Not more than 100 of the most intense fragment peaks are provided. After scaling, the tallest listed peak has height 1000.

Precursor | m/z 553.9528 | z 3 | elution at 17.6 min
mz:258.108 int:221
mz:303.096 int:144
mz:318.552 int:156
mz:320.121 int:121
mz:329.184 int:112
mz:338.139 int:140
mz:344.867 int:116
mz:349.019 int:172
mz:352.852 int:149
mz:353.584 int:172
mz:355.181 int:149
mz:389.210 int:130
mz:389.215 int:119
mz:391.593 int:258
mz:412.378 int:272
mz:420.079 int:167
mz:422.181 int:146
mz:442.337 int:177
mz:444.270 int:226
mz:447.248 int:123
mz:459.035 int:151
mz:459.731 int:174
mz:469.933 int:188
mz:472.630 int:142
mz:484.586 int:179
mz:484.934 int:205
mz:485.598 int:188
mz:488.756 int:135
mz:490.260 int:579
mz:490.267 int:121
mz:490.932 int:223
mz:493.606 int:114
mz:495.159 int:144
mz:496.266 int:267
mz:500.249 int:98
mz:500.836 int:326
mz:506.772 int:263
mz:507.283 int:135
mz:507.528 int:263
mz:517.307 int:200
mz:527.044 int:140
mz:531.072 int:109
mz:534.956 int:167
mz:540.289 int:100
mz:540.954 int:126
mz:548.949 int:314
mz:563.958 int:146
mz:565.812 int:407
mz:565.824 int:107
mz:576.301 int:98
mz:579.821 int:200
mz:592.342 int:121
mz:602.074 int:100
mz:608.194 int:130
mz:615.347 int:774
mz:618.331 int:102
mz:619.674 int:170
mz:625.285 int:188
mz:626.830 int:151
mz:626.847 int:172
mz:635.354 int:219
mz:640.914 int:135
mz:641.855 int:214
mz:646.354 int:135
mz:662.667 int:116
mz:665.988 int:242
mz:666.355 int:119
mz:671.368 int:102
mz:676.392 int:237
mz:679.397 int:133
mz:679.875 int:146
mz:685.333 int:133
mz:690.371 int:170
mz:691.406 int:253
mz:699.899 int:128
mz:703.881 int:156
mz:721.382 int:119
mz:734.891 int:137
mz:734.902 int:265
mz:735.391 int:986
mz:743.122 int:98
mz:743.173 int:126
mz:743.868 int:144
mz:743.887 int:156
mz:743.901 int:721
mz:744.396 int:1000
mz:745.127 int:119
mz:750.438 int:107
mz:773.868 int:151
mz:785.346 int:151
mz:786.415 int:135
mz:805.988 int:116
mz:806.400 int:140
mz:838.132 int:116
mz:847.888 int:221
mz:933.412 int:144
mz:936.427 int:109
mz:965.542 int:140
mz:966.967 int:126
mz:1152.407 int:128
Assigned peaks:
  389.22 y(4)
  517.31 y(5)
  646.35 y(6)
  444.27 y(8) 2+
  565.81 y(10) 2+
  615.35 y(11) 2+
  743.90 y(13) 2+
  496.27 y(13) 3+
  734.89 y(13)-H2O 2+
  735.39 y(13)-NH3 2+
  744.40 y(13) 2+ iso1
Best hit: (ac)-MEQVNELKEKGNKA
Confidence: secure, 99%
Lower-ranked matches: none in contention
Modifications: acetylation on the N-terminus
Monoisotopic mass: 1658.8298 Da
Bond coverage: 7 of 13
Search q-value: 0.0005
Protein match: Stress-induced-phosphoprotein 1 (Stip1, Q60864)
Neutral mass: 1658.837 Da
Stretches of unproven order: E2-Q3, N5-E6, L7-K8, G11-A14

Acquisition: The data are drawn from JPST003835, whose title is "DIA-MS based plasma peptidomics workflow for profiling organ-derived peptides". Sample from Mus musculus. Recorded for this sample: material: plasma; extract: endogenous peptide extract. Protease digestion: not performed. Acquisition instrument: timsTOF HT.